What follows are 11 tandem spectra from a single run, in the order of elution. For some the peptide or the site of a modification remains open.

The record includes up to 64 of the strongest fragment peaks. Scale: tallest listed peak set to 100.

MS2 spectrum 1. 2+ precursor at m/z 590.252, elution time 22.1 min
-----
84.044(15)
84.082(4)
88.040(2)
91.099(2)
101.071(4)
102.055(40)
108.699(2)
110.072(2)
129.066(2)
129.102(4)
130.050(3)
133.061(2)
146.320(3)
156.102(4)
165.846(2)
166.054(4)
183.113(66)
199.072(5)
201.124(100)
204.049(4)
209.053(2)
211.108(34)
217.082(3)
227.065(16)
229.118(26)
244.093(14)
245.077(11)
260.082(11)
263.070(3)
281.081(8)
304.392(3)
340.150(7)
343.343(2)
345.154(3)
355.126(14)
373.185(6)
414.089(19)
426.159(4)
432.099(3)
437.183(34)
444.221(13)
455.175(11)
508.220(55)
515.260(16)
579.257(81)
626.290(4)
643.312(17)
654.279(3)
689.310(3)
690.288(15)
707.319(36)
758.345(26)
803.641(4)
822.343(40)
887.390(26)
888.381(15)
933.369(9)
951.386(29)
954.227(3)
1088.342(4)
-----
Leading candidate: EVEDQAARDM(ox) (almost certain, 99%)
From protein: ATP-dependent RNA helicase DDX42 (DDX42, Q86XP3) | Stretches of unproven order: E1-V2
Ion assignments: imm. E-H2O = 84.04, imm. D = 88.04, imm. Q = 101.07, a1 = 102.06, y1 = 166.05, a2 = 201.12, b2-H2O = 211.11, y2-CH4SO = 217.08, int(ED-H2O) = 227.07, b2 = 229.12, int(DQ) = 244.09, int(ED) = 245.08, y2-H2O = 263.07, y2 = 281.08, b3-H2O = 340.15, y6-H2O²⁺ = 345.15, y3-CH4SO = 373.19, y3 = 437.18, y4-CH4SO = 444.22, b4-H2O = 455.18, y4 = 508.22, y5-CH4SO = 515.26, y5 = 579.26, y6-CH4SO = 643.31, b6-H2O = 654.28, y6-H2O = 689.31, y6-NH3 = 690.29, y6 = 707.32, y7-CH4SO = 758.35, y7 = 822.34, y8-CH4SO = 887.39, y8-H2O = 933.37, y8 = 951.39

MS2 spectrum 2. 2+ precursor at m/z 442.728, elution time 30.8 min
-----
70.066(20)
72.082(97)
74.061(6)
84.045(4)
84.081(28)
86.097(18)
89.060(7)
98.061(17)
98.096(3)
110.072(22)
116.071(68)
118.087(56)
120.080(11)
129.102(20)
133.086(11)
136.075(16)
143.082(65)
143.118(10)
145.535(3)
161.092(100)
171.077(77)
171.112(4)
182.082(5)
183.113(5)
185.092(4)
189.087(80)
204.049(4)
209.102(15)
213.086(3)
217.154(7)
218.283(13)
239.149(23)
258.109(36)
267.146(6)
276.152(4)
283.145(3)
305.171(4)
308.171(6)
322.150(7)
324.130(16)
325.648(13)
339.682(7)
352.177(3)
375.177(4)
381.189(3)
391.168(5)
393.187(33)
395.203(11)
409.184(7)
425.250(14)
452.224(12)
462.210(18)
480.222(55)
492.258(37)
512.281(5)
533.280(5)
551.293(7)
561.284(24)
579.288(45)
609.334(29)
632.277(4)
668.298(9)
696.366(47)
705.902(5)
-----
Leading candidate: STSPSHAVV (almost certain, 99%)
From protein: Centrosomal protein of 57 kDa (CEP57, Q86XR8) | Stretches of unproven order: S1-T2, H6-A7
Ion assignments: imm. P = 70.07, imm. V = 72.08, imm. T = 74.06, imm. H = 110.07, y1 = 118.09, int(AV-CO) = 143.12, a2 = 161.09, b2-H2O = 171.08, int(AV) = 171.11, int(SP) = 185.09, b2 = 189.09, int(HA) = 209.10, y2 = 217.15, b3-H2O = 258.11, y6²⁺ = 305.17, int(HAV) = 308.17, int(PSH) = 322.15, b7-H2O²⁺ = 325.65, y7-H2O²⁺ = 339.68, b8-H2O²⁺ = 375.18, int(PSHA) = 393.19, int(SHAV) = 395.20, int(SPSH) = 409.18, y4 = 425.25, int(PSHAV) = 492.26, y5 = 512.28, y6 = 609.33, b7 = 668.30, y7 = 696.37

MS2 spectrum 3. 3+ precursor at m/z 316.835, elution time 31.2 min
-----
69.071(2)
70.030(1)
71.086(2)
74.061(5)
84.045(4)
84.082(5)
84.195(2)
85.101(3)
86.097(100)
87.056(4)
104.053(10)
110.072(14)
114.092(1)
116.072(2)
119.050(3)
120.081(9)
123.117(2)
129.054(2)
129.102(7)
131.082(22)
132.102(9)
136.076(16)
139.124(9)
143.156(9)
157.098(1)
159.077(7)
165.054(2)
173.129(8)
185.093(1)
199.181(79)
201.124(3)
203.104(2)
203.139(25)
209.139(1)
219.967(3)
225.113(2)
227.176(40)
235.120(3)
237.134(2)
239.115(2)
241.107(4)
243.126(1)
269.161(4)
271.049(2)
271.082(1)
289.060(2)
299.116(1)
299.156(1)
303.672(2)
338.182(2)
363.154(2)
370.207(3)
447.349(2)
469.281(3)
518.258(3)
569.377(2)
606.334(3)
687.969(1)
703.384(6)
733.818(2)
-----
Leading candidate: SASPHVTHI (almost certain, 99%)
From protein: Ubiquitin-protein ligase E3B (UBE3B, Q7Z3V4) | Stretches of unproven order: S1-A2
Ion assignments: imm. T = 74.06, imm. L/I = 86.10, imm. H = 110.07, y1-H2O = 114.09, a2 = 131.08, y1 = 132.10, b2 = 159.08, y2 = 269.16, y5²⁺ = 303.67, int(HVT) = 338.18, y3 = 370.21, y4 = 469.28, y5 = 606.33, y6 = 703.38

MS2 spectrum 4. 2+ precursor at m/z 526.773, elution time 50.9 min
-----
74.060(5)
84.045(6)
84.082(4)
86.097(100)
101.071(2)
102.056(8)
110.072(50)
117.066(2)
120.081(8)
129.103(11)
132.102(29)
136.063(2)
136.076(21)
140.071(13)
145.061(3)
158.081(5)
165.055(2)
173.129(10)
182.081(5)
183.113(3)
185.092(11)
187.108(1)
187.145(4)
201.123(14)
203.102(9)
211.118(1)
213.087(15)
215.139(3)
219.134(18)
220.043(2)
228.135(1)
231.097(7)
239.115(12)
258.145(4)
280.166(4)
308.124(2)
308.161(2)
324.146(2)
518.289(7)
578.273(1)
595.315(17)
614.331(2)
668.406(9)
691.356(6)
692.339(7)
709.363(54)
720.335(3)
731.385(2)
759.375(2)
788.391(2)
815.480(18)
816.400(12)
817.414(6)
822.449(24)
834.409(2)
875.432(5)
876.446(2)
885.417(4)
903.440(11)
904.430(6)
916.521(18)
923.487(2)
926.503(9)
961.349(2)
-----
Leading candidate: ETINRYGSL (almost certain, 99%)
From protein: Brefeldin A-inhibited guanine nucleotide-exchange protein 1 (ARFGEF1, Q9Y6D6) | Stretches of unproven order: Y6-G7
Ion assignments: imm. T = 74.06, imm. E-H2O = 84.05, imm. L/I = 86.10, a1 = 102.06, int(GS-CO) = 117.07, y1 = 132.10, imm. Y = 136.08, int(GS) = 145.06, int(TI-CO) = 187.15, y2-H2O = 201.12, a2 = 203.10, b2-H2O = 213.09, int(TI) = 215.14, y2 = 219.13, int(IN) = 228.14, b2 = 231.10, y3-H2O = 258.15, int(YGS) = 308.12, y5 = 595.32, b5 = 614.33, y6-H2O = 691.36, y6-NH3 = 692.34, y6 = 709.36, b6-H2O = 759.38, b7-H2O = 816.40, y7 = 822.45, b7 = 834.41, b8-H2O = 903.44, b8-NH3 = 904.43, y8 = 923.49

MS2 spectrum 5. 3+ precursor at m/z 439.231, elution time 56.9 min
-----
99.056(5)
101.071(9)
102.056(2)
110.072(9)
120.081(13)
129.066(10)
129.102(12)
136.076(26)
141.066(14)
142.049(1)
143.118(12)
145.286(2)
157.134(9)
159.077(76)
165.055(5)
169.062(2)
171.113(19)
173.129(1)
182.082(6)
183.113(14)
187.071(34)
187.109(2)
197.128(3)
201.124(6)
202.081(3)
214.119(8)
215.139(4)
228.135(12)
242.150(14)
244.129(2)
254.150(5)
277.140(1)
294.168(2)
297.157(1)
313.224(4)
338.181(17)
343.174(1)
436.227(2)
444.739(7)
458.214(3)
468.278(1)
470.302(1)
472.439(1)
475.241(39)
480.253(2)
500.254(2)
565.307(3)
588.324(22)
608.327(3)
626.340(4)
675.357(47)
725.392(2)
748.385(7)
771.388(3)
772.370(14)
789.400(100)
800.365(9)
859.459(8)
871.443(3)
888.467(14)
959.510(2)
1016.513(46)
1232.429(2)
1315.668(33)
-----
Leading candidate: DAIGAVNSLHRY (almost certain, 99%)
From protein: Meiosis regulator and mRNA stability factor 1 (MARF1, Q9Y4F3) | Stretches of unproven order: D1-A2, I3-G4
Ion assignments: int(GA-CO) = 101.07, imm. H = 110.07, int(GA) = 129.07, imm. Y = 136.08, int(IG-CO) = 143.12, a2 = 159.08, b2-H2O = 169.06, int(IG) = 171.11, int(SL-CO) = 173.13, y1 = 182.08, int(SL-H2O) = 183.11, b2 = 187.07, int(SL) = 201.12, int(NS) = 202.08, int(VN) = 214.12, int(GAV) = 228.14, int(AIG) = 242.15, int(HR) = 294.17, y2 = 338.18, y7-NH3²⁺ = 436.23, y7²⁺ = 444.74, y3-NH3 = 458.21, y3 = 475.24, y8²⁺ = 480.25, y9-NH3²⁺ = 500.25, y10²⁺ = 565.31, y4 = 588.32, y5 = 675.36, y6-H2O = 771.39, y6-NH3 = 772.37, y6 = 789.40, y7-NH3 = 871.44, y7 = 888.47, y8 = 959.51, precursor = 1315.67

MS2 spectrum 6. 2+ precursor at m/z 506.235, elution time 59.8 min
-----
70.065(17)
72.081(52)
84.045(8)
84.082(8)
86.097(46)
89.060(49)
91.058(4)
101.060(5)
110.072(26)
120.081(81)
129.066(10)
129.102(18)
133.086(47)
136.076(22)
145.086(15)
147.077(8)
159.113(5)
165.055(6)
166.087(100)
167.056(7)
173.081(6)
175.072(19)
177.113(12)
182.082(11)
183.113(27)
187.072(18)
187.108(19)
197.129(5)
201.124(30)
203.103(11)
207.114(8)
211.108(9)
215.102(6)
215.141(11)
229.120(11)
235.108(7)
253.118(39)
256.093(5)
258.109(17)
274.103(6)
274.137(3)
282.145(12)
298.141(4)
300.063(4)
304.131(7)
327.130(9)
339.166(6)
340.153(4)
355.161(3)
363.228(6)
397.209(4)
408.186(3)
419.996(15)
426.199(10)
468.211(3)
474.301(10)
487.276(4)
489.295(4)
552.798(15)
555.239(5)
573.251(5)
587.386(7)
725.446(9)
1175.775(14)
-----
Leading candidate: none found

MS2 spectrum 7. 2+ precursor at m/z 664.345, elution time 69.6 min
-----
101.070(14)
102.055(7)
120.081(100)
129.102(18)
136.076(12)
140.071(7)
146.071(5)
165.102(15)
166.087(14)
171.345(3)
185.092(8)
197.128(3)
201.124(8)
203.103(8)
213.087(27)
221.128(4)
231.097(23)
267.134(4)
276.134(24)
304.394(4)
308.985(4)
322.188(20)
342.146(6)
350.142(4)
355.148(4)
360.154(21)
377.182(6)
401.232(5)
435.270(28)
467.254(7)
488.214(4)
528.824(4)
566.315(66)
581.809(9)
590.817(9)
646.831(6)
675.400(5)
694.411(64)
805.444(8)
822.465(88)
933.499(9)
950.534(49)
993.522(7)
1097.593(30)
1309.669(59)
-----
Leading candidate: ETFQQKMLRF (almost certain, 99%)
From protein: Telomeric repeat-binding factor 2 (TERF2, Q15554) | Stretches of unproven order: E1-T2
Ion assignments: imm. Q = 101.07, a1 = 102.06, imm. F = 120.08, y1 = 166.09, a2 = 203.10, b2-H2O = 213.09, b2 = 231.10, int(FQ) = 276.13, y2 = 322.19, b3-H2O = 360.15, int(TFQ) = 377.18, int(MLR) = 401.23, y3 = 435.27, y7-NH3²⁺ = 467.25, b4-H2O = 488.21, y4 = 566.32, b9²⁺ = 581.81, y9-H2O²⁺ = 590.82, y5 = 694.41, y6-NH3 = 805.44, y6 = 822.47, y7-NH3 = 933.50, y7 = 950.53, y8 = 1097.59

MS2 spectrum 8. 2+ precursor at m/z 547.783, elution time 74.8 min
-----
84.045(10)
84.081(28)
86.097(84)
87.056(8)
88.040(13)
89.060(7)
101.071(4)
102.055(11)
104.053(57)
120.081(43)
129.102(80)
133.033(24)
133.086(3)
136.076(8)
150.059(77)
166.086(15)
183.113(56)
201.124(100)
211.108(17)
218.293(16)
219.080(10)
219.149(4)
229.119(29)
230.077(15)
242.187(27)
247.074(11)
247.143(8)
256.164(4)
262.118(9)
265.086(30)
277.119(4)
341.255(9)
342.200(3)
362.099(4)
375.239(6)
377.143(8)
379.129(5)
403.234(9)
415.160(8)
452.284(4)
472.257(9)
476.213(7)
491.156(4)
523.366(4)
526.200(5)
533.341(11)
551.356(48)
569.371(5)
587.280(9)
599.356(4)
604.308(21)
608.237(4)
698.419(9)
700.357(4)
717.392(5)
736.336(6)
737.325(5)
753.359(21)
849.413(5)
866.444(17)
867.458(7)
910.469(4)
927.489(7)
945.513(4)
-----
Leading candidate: EVIKVFNDM (almost certain, 99%)
From protein: Cofilin-2 (CFL2, Q9Y281) | Stretches of unproven order: E1-V2, K4-V5
Ion assignments: imm. E-H2O = 84.05, imm. K-NH3 = 84.08, imm. L/I = 86.10, imm. N = 87.06, imm. D = 88.04, a1 = 102.06, imm. M = 104.05, imm. F = 120.08, y1 = 150.06, a2 = 201.12, b2-H2O = 211.11, int(VF-CO) = 219.15, b2 = 229.12, int(ND) = 230.08, int(IK) = 242.19, y2-H2O = 247.07, int(VF) = 247.14, int(FN) = 262.12, y2 = 265.09, int(VIK) = 341.26, b3 = 342.20, y3-NH3 = 362.10, int(KVF) = 375.24, int(FND) = 377.14, y3 = 379.13, b4-H2O = 452.28, int(VFND) = 476.21, y4 = 526.20, b5-H2O = 551.36, b5 = 569.37, y5-NH3 = 608.24, b6-H2O = 698.42, y6-NH3 = 736.34, y6 = 753.36, y7-NH3 = 849.41, y7 = 866.44, b8-H2O = 927.49, b8 = 945.51

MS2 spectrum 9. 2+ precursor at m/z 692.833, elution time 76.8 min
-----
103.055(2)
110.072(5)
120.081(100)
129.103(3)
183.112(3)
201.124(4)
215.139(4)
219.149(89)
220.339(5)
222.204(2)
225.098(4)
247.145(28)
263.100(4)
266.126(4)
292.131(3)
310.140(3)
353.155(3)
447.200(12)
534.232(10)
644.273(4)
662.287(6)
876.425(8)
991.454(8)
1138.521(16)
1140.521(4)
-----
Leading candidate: FVFDTIQSHQY (almost certain, 99%)
From protein: TNF receptor-associated factor 4 (TRAF4, Q9BUZ4) | Stretches of unproven order: F1-V2, T5-I6, Q10-Y11
Ion assignments: imm. H = 110.07, imm. F = 120.08, int(TI) = 215.14, a2 = 219.15, int(SH) = 225.10, b2 = 247.15, int(HQ) = 266.13, y2-H2O = 292.13, y2 = 310.14, int(QSH) = 353.16, y3 = 447.20, y4 = 534.23, y5 = 662.29, y7 = 876.43, y8 = 991.45, y9 = 1138.52

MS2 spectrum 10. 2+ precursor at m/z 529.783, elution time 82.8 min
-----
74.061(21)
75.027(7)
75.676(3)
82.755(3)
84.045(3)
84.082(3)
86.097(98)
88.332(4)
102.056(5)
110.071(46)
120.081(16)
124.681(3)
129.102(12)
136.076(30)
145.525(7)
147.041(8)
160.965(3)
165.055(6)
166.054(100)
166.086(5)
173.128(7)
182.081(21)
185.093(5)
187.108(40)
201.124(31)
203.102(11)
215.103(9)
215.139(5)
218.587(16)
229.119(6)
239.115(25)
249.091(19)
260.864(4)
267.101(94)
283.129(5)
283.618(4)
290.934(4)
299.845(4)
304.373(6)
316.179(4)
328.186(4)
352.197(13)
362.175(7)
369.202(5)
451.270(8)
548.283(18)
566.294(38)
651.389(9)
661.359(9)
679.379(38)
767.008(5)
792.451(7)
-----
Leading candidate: HTIVDILTM(ox) (almost certain, 98%)
From protein: Cytoskeleton-associated protein 2 (CKAP2, Q8WWK9) | Stretches of unproven order: H1-T2
Ion assignments: imm. T = 74.06, imm. L/I = 86.10, y1-CH4SO = 102.06, imm. H = 110.07, y1 = 166.05, int(VD-CO) = 187.11, int(DI-CO) = 201.12, y2-CH4SO = 203.10, int(VD) = 215.10, int(TI) = 215.14, int(DI) = 229.12, b2 = 239.12, y2-H2O = 249.09, y2 = 267.10, int(IVD) = 328.19, b3 = 352.20, y3-H2O = 362.18, b4 = 451.27, b5-H2O = 548.28, b5 = 566.29, b6-H2O = 661.36, b6 = 679.38, b7 = 792.45

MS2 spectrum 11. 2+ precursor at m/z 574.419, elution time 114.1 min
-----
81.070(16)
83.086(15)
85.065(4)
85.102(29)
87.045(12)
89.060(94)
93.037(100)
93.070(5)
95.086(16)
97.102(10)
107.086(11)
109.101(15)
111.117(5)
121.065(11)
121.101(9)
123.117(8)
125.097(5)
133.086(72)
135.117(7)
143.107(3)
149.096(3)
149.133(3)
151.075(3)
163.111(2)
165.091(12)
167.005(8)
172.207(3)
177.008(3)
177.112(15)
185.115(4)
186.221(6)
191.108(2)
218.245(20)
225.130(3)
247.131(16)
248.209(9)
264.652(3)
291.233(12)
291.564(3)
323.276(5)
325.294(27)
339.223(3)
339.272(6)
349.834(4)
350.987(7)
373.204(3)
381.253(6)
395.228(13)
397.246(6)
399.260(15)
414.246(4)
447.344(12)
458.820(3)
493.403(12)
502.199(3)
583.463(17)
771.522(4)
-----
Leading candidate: none found

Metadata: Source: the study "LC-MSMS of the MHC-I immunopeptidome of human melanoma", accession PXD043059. Species of origin: Homo sapiens. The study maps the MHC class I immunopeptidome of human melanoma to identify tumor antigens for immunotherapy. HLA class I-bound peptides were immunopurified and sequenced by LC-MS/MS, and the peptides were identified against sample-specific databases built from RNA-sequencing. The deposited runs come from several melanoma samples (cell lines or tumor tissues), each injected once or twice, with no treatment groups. The sample: extract: MHC class I immunoprecipitated peptides. No digest: the peptides were measured without adding a protease. The mass spectrometer was orbitrap.